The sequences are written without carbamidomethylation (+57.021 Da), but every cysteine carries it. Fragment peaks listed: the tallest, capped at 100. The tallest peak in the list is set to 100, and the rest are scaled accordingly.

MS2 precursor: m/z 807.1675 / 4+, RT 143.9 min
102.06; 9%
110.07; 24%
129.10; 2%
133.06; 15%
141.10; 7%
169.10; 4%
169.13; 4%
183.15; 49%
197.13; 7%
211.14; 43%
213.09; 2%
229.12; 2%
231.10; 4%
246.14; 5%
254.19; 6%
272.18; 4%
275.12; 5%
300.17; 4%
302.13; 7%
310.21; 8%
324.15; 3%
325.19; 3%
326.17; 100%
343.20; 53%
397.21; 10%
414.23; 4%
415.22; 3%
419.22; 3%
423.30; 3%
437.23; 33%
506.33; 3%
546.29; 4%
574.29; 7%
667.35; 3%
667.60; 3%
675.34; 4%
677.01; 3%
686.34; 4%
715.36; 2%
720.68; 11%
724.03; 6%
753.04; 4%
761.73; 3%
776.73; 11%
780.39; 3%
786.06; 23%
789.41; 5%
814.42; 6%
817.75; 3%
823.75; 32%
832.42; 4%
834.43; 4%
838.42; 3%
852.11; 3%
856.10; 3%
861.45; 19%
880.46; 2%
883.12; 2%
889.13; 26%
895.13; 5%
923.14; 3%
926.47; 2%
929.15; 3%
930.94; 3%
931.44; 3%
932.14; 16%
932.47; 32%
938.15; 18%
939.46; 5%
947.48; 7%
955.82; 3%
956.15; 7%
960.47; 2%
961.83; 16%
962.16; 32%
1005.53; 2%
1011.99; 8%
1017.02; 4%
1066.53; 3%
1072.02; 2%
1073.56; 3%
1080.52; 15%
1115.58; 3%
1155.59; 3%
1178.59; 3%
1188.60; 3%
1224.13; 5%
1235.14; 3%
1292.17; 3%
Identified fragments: 133.06 y1; 246.14 y2; 343.20 y3; 414.23 y4; 300.17 b2; 437.23 b3; 574.29 b4; 675.34 b5; 834.43 b13++; 947.48 b15++; 1011.99 b16++; 1080.52 b17++; 720.68 b17+++; 753.04 b18+++; 1178.59 b19++; 786.06 b19+++; 1235.14 b20++; 823.75 b20+++; 861.45 b21+++; 895.13 b22+++; 938.15 b23+++; 961.83 b24+++; 229.12 y2-NH3; 325.19 y3-H2O; 326.17 y3-NH3; 397.21 y4-NH3; 419.22 b3-H2O; 1072.02 b17-NH3++; 272.18 a2; 546.29 a4; 141.10 AP-CO internal; 169.10 AP internal; 169.13 PV-CO internal; 183.15 PL-CO internal; 197.13 PV internal; 211.14 PL internal; 213.09 TE-H2O internal; 231.10 TE internal; 275.12 HH internal; 302.13 TEA internal; 310.21 PVL internal; 324.15 WH internal; 415.22 LTEA internal; 423.30 PVLL internal; 102.06 imm. E; 110.07 imm. H; 962.16 b24+++ iso1
Leading candidate: IWHHTFYNELRVAPEEHPVLLTEAPLN [confident, 99%]
Modified residues: none
Formula: C150H221N39O41
Calculated monoisotopic mass: 3224.6407 Da
Explained intensity: 75%
Cleavages seen: 17 of 26
Specificity: one end was not made by the enzyme
Order not shown by the fragments: I1-W2, F6-A13, P14-E15

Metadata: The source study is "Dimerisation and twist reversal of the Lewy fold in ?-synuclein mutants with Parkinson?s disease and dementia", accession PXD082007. Biological source: Homo sapiens. Experimental condition: material: brain; extract: sarkosyl-insoluble fraction; clinical group: Parkinson's disease; method: label-free LC-MS/MS, Q Exactive Plus. enzyme=trypsin. The data were collected using HCD fragmentation.